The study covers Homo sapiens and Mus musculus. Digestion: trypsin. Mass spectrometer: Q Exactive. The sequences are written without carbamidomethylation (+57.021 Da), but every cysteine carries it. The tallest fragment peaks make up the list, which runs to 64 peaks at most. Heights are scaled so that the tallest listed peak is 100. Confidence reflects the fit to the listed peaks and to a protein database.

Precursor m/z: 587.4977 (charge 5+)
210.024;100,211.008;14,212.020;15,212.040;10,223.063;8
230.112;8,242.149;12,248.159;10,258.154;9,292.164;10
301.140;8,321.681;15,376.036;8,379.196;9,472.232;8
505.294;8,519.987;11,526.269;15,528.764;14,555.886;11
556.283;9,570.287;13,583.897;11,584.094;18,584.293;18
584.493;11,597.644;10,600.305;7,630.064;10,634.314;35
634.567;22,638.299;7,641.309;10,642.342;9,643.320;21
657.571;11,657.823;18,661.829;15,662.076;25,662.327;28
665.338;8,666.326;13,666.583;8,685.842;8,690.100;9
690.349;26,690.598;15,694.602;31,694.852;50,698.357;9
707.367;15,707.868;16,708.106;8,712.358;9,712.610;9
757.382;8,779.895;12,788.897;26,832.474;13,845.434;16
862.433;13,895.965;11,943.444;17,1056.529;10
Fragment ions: y2 = 248.159; y4 = 505.294; y5++ = 321.681; y6 = 757.382; y6++ = 379.196; y8 = 943.444; y8++ = 472.232; y9 = 1056.529; y9++ = 528.764; y11++ = 643.320; y12++ = 707.367; y13++ = 788.897; y13+++ = 526.269; y14++ = 845.434; y15++ = 895.965; y15+++ = 597.644; y23^5 = 555.886; b6 = 666.326; y11-H2O++ = 634.314; y12-H2O++ = 698.357; y13-H2O++ = 779.895; p-H2O^5 = 583.897; p-NH3^5 = 584.094; p-NH3^5 isotope = 584.293; p-NH3^5 2nd isotope = 584.493; y12++ isotope = 707.868
ID: SALQHEKEGYTIYKTQLGEDHEKTK (0.99)
Modifications: none
Chemical formula: C128H201N35O44
Calculated mass: 2932.4567 Da
Error: -1.5 ppm
Share of listed intensity explained: 38%
Precursor neutral mass: 2932.452 Da
Order not shown by the fragments: S1-A2, L3-E6, K7-Y10, T15-Q16, G18-E19, E22-K23, T24-K25